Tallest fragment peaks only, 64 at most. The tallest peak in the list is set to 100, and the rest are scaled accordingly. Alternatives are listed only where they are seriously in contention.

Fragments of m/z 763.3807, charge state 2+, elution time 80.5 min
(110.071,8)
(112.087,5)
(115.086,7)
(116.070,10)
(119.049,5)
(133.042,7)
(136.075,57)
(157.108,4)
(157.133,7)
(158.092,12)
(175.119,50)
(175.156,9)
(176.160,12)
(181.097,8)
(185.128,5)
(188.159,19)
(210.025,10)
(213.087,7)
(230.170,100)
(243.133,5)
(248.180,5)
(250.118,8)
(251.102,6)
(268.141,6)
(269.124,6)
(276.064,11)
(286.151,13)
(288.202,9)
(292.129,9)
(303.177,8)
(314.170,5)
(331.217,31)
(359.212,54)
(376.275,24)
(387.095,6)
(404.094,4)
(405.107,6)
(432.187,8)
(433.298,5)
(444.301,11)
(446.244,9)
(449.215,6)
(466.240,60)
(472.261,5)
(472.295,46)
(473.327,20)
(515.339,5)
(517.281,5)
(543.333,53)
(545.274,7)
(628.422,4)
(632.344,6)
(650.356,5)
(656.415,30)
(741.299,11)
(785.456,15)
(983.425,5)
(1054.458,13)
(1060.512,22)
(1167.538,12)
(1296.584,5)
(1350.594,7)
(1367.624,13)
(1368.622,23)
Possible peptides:
- (tmt)-ELALEC(cam)DYQR: 99%
Elemental formula: C62[13C]4H105N16[15N]O22S
Monoisotopic mass: 1524.7445 Da
Precursor error: +1.5 ppm
Intensity explained: 71%
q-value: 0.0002
Taxon: Homo sapiens
Residues the ladder does not order: C6-D7
Labelled peaks: 230.170 whole tag, 466.240 y3, 136.075 immonium Y, 359.212 b1, 543.333 b3, 175.119 y1, 472.295 b2, 331.217 a1, 656.415 b4, 1060.512 b7, 785.456 b5, 286.151 y2-NH3, 1054.458 y8, 1167.538 y9, 158.092 y1-NH3, 741.299 y5, 276.064 internal C(cam)D, 444.301 a2, 292.129 internal YQ, 303.177 y2, 133.042 immonium C(cam), 157.133 internal LA-CO, 449.215 y3-NH3, 405.107 internal EC(cam)D, 387.095 internal EC(cam)D-H2O, 314.170 internal ALE, 243.133 internal LE, 185.128 internal LA, 983.425 y7, 112.087 immonium R-NH3, 515.339 a3, 628.422 a4, 157.108 y1-H2O

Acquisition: This sample is of Homo sapiens origin. Conditions of this sample: strain: KKU-213; material: biliary tract cancer cells; extract: whole proteome. Digest: trypsin. The instrument used was Q Exactive.